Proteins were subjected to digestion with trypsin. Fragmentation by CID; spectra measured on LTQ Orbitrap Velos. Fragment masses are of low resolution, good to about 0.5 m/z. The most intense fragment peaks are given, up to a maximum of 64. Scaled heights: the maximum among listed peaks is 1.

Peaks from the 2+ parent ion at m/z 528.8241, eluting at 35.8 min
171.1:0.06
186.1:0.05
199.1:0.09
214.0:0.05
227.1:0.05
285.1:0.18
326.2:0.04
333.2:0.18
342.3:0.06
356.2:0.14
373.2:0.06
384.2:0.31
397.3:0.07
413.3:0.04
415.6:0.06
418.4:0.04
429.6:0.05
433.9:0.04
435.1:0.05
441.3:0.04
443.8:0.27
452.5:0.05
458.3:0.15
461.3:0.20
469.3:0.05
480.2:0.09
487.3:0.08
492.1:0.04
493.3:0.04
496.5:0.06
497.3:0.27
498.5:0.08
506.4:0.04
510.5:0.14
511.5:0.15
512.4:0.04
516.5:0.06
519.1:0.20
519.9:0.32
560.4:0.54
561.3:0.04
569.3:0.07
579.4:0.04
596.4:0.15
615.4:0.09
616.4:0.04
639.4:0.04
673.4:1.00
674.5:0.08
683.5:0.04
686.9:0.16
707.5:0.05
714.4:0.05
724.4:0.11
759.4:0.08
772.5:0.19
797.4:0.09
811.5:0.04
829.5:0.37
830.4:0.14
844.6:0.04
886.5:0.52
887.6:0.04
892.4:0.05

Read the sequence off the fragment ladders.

The precursor, m/z 528.8241 with charge state 2+, has neutral mass 1055.634 Da.

y-ion series, C-terminus onward, starting at 19.018 (water plus a proton):
y? 333.2: +314.2 = perhaps K/Q + W (order unknown)
y? 461.3: +128.1 = K/Q
y? 560.4: +99.1 = V
y? 673.4: +113.0 = L/I
y? 772.5: +99.1 = V
y? 886.5: +114.0 = N
Taking the last y ion from MH+ leaves 170.1 = perhaps A + V, or G + L/I (order unknown)

The b ions, taken from the N-terminus, build up from a proton (1.007):
b2 171.1: +170.1 = perhaps A + V, or G + L/I (order unknown)
b3 285.1: +114.0 = N
b4 384.2: +99.1 = V
b5 497.3: +113.1 = L/I
b6 596.4: +99.1 = V
b7 724.4: +128.0 = K/Q
b8 811.5: +87.1 = S
Remaining mass between the last b ion and MH+ - H2O: 227.1 = perhaps A + R, or K/Q + V, or L/I + N (order unknown)

From these steps alone: (170.1 Da)NVLV(K/Q)S(227.1 Da). Each L may be isoleucine.

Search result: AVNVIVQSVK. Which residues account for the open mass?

Gap 170.1 -> AV (170.106)
Gap 227.1 -> VK (227.163)
Peptide mass: 1055.634 Da (calculated).

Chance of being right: 99%
Identified fragments: 171.1 [b2], 285.1 [b3], 333.2 [y3], 356.2 [a4], 384.2 [b4], 443.8 [y8 2+], 461.3 [y4], 469.3 [a5], 480.2 [b5-NH3], 493.3 [y9 2+], 497.3 [b5], 498.5 [b5 isotope], 519.9 [prec-H2O 2+], 560.4 [y5], 561.3 [y5 isotope], 579.4 [b6-NH3], 596.4 [b6], 673.4 [y6], 674.5 [y6 isotope], 724.4 [b7], 772.5 [y7], 811.5 [b8], 886.5 [y8], 887.6 [y8 isotope], 892.4 [b9-H2O]